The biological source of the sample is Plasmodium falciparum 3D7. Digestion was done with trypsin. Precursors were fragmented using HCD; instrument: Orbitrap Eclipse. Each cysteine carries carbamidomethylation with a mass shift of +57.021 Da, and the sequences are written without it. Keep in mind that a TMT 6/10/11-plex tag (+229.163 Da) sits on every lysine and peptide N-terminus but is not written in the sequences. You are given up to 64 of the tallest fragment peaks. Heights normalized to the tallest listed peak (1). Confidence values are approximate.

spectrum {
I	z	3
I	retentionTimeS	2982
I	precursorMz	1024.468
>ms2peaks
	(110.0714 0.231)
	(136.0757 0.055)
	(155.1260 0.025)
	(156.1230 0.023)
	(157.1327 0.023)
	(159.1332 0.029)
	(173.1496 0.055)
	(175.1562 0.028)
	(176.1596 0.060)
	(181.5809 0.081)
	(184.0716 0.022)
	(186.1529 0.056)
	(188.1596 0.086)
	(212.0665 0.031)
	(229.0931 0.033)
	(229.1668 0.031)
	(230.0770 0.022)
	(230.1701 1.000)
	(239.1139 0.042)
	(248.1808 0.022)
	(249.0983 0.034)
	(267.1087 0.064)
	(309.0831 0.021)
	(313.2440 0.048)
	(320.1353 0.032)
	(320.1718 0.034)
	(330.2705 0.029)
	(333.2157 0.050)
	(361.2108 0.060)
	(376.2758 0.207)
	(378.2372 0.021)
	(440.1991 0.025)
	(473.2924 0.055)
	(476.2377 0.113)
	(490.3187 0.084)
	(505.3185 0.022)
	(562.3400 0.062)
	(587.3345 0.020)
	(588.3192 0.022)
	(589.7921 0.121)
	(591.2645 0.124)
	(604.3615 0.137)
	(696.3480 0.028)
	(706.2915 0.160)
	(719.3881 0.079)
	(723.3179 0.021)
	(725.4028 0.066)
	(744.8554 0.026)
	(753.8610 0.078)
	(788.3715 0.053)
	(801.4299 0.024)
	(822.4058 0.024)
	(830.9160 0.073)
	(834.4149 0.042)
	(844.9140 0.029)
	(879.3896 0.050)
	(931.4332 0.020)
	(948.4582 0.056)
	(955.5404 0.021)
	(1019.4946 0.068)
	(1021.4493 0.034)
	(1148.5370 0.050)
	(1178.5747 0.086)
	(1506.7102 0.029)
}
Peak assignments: H immonium at 110.07; internal NN at 229.09; internal ND at 230.08; intact tag at 230.17; internal HE-28 at 239.11; internal HE-18 at 249.10; internal HE at 267.11; a1 at 333.22; b1 at 361.21; y1 at 376.28; y2-17 at 473.29; b2 at 476.24; y2 at 490.32; y3-17 at 587.33; internal DDK at 588.32; b6^2+ at 589.79; b3 at 591.26; y3 at 604.36; b8^2+ at 696.35; b4 at 706.29; y4 at 719.39; b9-18^2+ at 744.86; b9^2+ at 753.86; b10-98^2+ at 788.37; y5 at 834.41; b11-98^2+ at 844.91; y6-17 at 931.43; y6 at 948.46; y7 at 1019.49; y8 at 1148.54; b6 at 1178.57; b9 at 1506.71
Proposed sequence: MDDDKDVNDS[Phospho]IHEANDDNNK
P(correct): 99%
Formula: C113[13C]12H199N31[15N]3O51PS; Theoretical neutral mass: 3070.3795 Da; Matched intensity: 72%; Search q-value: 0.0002; From protein: Protein phosphatase PPM4, putative (PF3D7_1249300, Q8I4U1); Precursor neutral mass: 3070.382 Da; Stretches of unproven order: K5-D6, V7-N8, S10-H12